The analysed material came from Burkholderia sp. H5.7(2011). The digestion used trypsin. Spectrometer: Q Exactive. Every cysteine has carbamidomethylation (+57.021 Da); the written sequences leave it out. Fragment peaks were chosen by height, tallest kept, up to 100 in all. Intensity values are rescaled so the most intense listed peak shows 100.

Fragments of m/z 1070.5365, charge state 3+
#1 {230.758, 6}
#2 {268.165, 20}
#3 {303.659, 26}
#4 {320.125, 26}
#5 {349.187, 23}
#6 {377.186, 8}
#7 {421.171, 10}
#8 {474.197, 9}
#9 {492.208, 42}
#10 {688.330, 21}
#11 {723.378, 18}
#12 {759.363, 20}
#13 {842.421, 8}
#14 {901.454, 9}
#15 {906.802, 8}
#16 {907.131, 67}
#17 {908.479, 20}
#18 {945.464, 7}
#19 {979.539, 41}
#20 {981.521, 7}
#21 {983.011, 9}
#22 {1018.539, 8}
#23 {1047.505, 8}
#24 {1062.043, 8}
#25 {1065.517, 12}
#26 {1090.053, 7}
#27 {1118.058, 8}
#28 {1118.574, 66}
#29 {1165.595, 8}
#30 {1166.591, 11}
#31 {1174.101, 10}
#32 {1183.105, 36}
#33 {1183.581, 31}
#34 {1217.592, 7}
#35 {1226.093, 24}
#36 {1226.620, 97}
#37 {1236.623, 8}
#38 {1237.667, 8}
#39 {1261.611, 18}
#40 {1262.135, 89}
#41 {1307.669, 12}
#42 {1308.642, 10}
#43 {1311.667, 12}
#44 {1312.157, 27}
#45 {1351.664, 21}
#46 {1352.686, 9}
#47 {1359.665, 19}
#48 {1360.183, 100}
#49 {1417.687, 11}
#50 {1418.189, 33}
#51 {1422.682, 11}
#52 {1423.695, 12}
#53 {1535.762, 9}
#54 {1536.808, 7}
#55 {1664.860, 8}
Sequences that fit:
- ATGFDPVAAEGGSASVDKIEAAADAGKSQFVSR (confidence 90%)
PTMs: none; Monoisotopic mass: 3208.5636 Da; Explained intensity: 34%; Backbone bonds with an ion: 12 of 32; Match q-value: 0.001; Observed mass: 3208.588 Da; Order not fixed by the main ion series: A1-F4, P6-V7, A9-V16, D17-E20, A23-D24, G26-K27, S28-Q29, F30-R33
Peak identities:
492.208	b5
979.539	y9
320.125	int(GFD)
1226.093	y25++
349.187	a4
1351.664	b29++
688.330	b7
908.479	y8
759.363	b8
268.165	int(PVA)
1359.665	y28++
723.378	y6
1261.611	y26++
1307.669	y13
1166.591	y11 isotope
1417.687	b16
421.171	int(TGFD)
474.197	b5-H2O
1165.595	y11
1236.623	y12
377.186	b4
1217.592	y25-NH3++